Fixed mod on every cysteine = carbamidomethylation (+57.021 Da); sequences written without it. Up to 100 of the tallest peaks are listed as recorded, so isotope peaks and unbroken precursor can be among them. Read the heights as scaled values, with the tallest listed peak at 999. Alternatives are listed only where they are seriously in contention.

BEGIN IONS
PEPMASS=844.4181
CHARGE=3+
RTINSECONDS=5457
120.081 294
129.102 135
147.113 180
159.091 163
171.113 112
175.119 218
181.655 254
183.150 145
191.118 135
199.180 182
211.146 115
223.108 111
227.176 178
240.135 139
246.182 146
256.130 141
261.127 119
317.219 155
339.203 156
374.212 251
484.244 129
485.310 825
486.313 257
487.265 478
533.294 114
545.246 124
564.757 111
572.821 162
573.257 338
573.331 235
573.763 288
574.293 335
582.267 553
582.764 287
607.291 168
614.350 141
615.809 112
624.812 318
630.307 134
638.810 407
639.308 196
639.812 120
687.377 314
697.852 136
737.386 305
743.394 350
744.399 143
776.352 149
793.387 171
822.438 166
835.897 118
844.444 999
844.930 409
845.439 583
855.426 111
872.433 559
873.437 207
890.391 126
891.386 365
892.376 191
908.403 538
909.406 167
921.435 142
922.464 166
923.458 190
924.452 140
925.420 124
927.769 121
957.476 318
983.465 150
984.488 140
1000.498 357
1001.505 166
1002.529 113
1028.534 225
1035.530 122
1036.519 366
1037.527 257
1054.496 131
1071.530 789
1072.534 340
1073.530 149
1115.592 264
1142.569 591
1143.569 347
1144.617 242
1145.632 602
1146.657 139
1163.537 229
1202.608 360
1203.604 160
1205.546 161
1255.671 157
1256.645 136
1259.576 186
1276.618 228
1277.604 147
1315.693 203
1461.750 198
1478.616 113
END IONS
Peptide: QAAHQAWDPTGLLAAQEEEPAAVK - fairly high, 90%
Modified residues: none; Elemental formula: C111H171N31O37; Theoretical neutral mass: 2530.2452 Da; Cleavages seen: 15 of 23; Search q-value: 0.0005; Protein match: Uncharacterized protein Rv0479c (Rv0479c, P9WKV7); Position in protein: 78-101; Organism: Mycobacterium tuberculosis; Observed mass: 2530.232 Da; Order not fixed by the main ion series: Q1-A6, P9-G11, P20-A21
Fragment annotation: [(129.102, "y(1)-H2O"), (147.113, "y(1)"), (159.091, "immonium W"), (171.113, "int. GL"), (199.180, "int. LL-CO"), (227.176, "int. LL"), (240.135, "int. PAA"), (246.182, "y(2)"), (256.130, "int. PTG"), (317.219, "y(3)"), (339.203, "int. PAAV"), (485.310, "y(5)"), (486.313, "y(5) iso1"), (545.246, "b(10)-NH3²⁺"), (573.257, "b(11)-H2O²⁺"), (573.763, "b(11)-H2O²⁺ iso1"), (582.267, "b(11)²⁺"), (582.764, "b(11)²⁺ iso1"), (607.291, "b(6)"), (614.350, "y(6)"), (630.307, "b(12)-NH3²⁺"), (638.810, "b(12)²⁺"), (639.308, "b(12)²⁺ iso1"), (639.812, "b(12)²⁺ iso2"), (743.394, "y(7)"), (744.399, "y(7) iso1"), (776.352, "b(7)-NH3"), (793.387, "b(7)"), (855.426, "y(8)-NH3"), (872.433, "y(8)"), (873.437, "y(8) iso1"), (890.391, "b(8)-H2O"), (891.386, "b(8)-NH3"), (908.403, "b(8)"), (909.406, "b(8) iso1"), (983.465, "y(9)-NH3"), (1000.498, "y(9)"), (1001.505, "y(9) iso1"), (1054.496, "y(10)-NH3"), (1071.530, "y(10)"), (1072.534, "y(10) iso1"), (1073.530, "y(10) iso2"), (1142.569, "y(11)"), (1143.569, "y(11) iso1"), (1163.537, "b(11)"), (1255.671, "y(12)"), (1259.576, "b(12)-NH3"), (1276.618, "b(12)")]

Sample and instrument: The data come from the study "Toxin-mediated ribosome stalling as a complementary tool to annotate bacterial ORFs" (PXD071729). Species sampled: Mycobacterium tuberculosis H37Rv. Digest: trypsin. The measurements were made on Orbitrap Eclipse.